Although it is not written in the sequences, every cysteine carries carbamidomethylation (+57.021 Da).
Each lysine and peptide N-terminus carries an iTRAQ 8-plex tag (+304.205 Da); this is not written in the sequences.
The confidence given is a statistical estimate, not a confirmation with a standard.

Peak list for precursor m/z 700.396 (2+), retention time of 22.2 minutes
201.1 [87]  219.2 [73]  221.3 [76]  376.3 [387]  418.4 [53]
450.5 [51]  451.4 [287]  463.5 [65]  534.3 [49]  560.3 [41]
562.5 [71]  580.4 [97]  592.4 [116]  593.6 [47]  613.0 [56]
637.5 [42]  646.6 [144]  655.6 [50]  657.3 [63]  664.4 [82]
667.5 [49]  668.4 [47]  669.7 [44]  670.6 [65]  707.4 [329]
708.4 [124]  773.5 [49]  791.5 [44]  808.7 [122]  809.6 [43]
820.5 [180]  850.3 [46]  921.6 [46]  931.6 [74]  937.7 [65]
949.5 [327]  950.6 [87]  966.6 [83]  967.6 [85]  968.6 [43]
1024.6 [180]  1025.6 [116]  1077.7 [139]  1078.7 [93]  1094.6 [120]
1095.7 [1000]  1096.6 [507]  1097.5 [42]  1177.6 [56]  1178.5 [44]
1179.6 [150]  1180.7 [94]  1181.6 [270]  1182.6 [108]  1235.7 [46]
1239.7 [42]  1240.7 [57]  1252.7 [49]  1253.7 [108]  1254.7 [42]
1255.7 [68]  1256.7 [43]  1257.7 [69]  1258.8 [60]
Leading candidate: ASEDLEK
P(correct): 0.50
Runners-up: ASEDIEK [0.50]
These differ only by I and L, which have the same mass.
Measured neutral mass: 1398.777 Da
Fragment matches (best match): b1+ 376.3, y1+ 451.4, b2+ 463.5, y2-H2O+ 562.5, y2+ 580.4, b3+ 592.4, b4+ 707.4, b4+ isotope 708.4, y4-NH3+ 791.5, y4+ 808.7, y4+ isotope 809.6, b5+ 820.5, a6+ 921.6, b6-H2O+ 931.6, y5+ 937.7, b6+ 949.5, b6+ isotope 950.6, y6+ 1024.6, y6+ isotope 1025.6

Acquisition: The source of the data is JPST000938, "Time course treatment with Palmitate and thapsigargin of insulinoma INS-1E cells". This sample is of Rattus rattus origin. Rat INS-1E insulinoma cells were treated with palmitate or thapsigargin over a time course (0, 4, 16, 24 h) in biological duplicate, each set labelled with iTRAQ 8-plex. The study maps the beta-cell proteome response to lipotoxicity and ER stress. Proteins were digested with trypsin. Mass spectrometer LTQ Orbitrap Velos, fragmentation CID. MS2 resolution: low (0.5 m/z tolerance).